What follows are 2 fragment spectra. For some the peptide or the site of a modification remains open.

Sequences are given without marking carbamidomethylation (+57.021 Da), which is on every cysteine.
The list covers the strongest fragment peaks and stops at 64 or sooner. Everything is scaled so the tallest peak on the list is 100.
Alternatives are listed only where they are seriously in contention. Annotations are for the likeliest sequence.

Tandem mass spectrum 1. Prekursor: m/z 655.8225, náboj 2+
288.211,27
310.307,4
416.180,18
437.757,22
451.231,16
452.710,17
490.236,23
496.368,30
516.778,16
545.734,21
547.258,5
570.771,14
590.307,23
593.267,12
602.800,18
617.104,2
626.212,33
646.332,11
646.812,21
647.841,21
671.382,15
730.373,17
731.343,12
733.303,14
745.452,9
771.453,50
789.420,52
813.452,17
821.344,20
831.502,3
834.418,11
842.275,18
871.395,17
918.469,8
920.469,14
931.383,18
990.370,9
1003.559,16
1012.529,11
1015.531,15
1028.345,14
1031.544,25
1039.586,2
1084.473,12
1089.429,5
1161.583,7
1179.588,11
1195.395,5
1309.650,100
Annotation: nothing assigned
Top hit: no peptide assigned

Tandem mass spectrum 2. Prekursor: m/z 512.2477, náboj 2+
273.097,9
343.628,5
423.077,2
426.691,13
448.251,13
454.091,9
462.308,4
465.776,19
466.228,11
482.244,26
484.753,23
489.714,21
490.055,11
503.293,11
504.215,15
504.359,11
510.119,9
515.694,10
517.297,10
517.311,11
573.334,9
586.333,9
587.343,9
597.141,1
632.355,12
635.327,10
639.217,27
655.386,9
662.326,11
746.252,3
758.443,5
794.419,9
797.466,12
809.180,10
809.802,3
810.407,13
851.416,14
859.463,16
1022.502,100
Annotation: nothing assigned
Top hit: unassigned

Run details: The origin of the sample is Arabidopsis thaliana. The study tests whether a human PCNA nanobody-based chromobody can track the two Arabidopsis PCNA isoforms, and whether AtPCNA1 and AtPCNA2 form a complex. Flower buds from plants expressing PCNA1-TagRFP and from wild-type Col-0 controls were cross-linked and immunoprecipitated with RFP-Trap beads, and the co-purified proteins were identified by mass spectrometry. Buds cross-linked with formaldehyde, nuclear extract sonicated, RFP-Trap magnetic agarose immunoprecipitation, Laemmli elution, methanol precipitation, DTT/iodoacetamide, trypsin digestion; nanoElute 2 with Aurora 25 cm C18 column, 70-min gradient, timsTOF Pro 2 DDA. Conditions of this sample: material: flower buds; treatment: pull-down with RFP-Trap; extract: formaldehyde cross-linked RFP-Trap immunoprecipitate. For digestion, trypsin was used. Data were collected on timsTOF Pro 2.